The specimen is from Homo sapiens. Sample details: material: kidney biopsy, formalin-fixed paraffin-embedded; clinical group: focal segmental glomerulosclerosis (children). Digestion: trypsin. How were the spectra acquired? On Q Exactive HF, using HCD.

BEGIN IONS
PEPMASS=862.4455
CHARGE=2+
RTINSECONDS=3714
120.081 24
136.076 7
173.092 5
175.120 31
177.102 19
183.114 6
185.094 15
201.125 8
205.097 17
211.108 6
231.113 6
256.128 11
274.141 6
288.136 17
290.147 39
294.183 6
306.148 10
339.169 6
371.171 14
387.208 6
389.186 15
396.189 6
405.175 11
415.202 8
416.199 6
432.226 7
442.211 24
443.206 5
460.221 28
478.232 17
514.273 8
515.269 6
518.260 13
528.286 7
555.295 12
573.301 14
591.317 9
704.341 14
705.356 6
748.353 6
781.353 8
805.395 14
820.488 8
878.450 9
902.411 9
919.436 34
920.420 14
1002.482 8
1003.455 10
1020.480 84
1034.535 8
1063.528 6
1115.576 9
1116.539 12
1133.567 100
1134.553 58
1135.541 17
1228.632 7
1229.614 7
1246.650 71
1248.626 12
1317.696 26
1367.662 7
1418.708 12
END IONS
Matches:
  GFTTAILTNTWLDDR (high)
Formula: C77H118N20O25 | Error: +10.9 ppm | Backbone bonds with an ion: 13 of 14 | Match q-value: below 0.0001 | Protein: Bifunctional epoxide hydrolase 2 (EPHX2, P34913) | Protein positions: 116-130 | Organism: Homo sapiens | Observed mass: 1722.876 Da | Stretches of unproven order: G1-F2
Fragment assignments:
y1+	175.120
y2+	290.147
y3+	405.175
y4+	518.260
y5+	704.341
y6+	805.395
y7+	919.436
y7++	460.221
y8+	1020.480
y9+	1133.567
y10+	1246.650
y11+	1317.696
b2+	205.097
b3+	306.148
b5+	478.232
b6+	591.317
y7-NH3+	902.411
y8-H2O+	1002.482
y8-NH3+	1003.455
y9-NH3+	1116.539
y10-H2O+	1228.632
y10-NH3+	1229.614
b3-H2O+	288.136
b4-H2O+	389.186
b6-H2O+	573.301
a2+	177.102
internal TA	173.092
internal TTA	274.141
internal WLD	415.202
F immonium	120.081